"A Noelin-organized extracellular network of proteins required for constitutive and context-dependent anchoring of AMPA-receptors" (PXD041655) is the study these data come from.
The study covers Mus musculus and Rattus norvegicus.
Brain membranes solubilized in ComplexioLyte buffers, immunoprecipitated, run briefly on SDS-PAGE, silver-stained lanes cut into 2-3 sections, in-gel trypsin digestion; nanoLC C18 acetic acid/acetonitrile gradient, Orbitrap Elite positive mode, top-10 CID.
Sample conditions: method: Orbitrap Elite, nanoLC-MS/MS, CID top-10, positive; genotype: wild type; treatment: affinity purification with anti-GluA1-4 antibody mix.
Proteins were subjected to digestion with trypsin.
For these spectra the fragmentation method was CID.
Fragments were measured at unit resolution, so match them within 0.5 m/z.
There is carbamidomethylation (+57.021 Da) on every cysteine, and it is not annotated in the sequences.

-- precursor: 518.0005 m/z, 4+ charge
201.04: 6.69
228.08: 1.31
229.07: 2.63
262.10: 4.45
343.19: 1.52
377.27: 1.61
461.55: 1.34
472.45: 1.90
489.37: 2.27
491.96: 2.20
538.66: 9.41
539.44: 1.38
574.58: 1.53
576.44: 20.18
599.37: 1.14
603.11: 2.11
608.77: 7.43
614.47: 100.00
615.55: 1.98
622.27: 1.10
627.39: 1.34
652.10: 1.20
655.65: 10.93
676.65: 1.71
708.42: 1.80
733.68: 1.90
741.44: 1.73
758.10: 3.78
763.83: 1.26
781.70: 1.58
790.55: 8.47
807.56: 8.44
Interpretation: DLNIVVHVQHYENMDSR
ID confidence: 99%
Not ruled out: none in contention
Modified residues: none
Chemical formula: C88H137N27O29S
Monoisotopic mass: 2067.9796 Da
Error: -3.2 ppm
Intensity explained: 72%
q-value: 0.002
Precursor neutral mass: 2067.973 Da
Stretches of unproven order: D1-L2, V6-D15, S16-R17
Ion assignments: 201.04 -> a2; 229.07 -> b2; 262.10 -> y2; 538.66 -> y13+++; 576.44 -> y14+++; 614.47 -> y15+++; 758.10 -> y12++; 807.56 -> y13++